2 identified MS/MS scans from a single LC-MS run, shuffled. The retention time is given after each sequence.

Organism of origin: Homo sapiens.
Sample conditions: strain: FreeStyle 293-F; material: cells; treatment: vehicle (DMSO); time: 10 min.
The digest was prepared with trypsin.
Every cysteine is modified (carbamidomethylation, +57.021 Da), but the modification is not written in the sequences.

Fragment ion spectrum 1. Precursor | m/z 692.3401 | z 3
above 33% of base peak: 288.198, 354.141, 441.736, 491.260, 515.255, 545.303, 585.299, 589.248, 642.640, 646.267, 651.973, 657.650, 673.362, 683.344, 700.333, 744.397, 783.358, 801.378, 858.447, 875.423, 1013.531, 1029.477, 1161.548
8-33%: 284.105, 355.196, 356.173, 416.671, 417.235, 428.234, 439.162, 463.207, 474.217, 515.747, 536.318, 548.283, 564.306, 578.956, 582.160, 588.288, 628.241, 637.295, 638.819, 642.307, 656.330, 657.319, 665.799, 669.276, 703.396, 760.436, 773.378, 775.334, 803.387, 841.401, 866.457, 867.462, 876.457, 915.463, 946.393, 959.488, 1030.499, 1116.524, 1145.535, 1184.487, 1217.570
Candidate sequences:
- RGELEDTLDSTNAQQELR (prob. 99%)
Peaks accounted for:
288.198  y2+
515.255  b9++
545.303  y4+
585.299  b5+
656.330  y5-NH3+
673.362  y5+
700.333  b6+
744.397  y6+
773.378  a7+
783.358  b7-H2O+
801.378  b7+
841.401  y7-NH3+
858.447  y7+
959.488  y8+
1029.477  b9+
1116.524  b10+
1161.548  y10+
1217.570  b11+
tR = 37.8 min

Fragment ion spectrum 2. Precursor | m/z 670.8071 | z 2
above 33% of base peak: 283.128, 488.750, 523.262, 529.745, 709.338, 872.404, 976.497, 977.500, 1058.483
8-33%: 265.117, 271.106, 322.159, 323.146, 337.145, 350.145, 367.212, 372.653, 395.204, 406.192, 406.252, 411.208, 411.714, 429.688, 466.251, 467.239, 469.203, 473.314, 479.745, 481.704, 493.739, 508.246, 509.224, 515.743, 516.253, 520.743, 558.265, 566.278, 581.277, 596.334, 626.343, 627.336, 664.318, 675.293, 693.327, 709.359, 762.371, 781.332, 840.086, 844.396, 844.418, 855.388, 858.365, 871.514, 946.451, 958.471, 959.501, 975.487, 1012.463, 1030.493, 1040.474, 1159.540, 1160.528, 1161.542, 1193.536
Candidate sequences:
- SIGHQWYWTY (prob. 99%)
Peaks accounted for:
265.117  y2-H2O+
283.128  y2+
323.146  int(GHQ)
395.204  b4+
469.203  y3+
509.224  int(GHQW)
520.743  b8-H2O++
523.262  b5+
529.745  b8++
709.338  b6+
872.404  b7+
1030.493  a8+
1040.474  b8-H2O+
1058.483  b8+
1159.540  b9+
tR = 54.6 min